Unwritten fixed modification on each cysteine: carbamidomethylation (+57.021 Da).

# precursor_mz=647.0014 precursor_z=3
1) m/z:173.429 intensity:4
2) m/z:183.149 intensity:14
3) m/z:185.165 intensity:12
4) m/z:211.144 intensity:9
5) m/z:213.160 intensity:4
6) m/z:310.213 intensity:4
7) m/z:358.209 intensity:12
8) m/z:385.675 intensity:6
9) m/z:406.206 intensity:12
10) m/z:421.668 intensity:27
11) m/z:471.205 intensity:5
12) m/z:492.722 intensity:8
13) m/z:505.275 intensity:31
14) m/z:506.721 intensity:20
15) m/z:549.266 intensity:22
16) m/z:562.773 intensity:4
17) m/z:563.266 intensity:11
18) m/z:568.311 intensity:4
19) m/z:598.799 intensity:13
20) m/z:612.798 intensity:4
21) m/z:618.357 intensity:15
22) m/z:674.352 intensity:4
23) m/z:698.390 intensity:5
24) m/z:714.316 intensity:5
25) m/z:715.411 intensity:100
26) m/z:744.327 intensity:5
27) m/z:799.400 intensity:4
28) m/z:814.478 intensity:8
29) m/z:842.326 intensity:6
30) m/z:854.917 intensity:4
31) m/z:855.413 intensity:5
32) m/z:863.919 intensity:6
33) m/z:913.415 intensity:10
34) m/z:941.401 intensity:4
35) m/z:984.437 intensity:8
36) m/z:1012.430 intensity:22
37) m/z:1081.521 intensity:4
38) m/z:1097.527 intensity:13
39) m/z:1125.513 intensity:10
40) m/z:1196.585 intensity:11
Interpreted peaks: 406.21: y(4) | 505.28: y(5) +V | 618.36: y(6) +I | 715.41: y(7) +P | 358.21: y(7)^2+ | 814.48: y(8) +V | 674.35: y(13)^2+ | 799.40: y(15)^2+ +SY | 863.92: y(16)^2+ +E | 213.16: b(2) +LV | 842.33: b(7) | 941.40: b(8) +V | 1012.43: b(9) +A | 1125.51: b(10) +I | 698.39: y(7)-NH3 | 854.92: y(16)-H2O^2+ | 855.41: y(16)-NH3^2+ | 185.17: a(2) | 984.44: a(9) | 1097.53: a(10) | 183.15: internal PI-CO | 211.14: internal PI | 310.21: internal IVP
Matches:
1) LVESYPDVAIVPIVSSGR + a calcium ion in place of two protons (+37.947 Da) (site open) (90%)
Protein: Oxidoreductase, 2-nitropropane dioxygenase family protein (HMPREF0397_0307, D5RAS2); Location: 134-151

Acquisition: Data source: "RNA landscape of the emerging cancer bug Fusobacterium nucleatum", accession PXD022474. Sample: Fusobacterium nucleatum subsp. nucleatum ATCC 23726. Sample conditions: strain: ATCC 23726. Digestion of the proteins employed trypsin. Instrument: Orbitrap Fusion; fragmentation: HCD.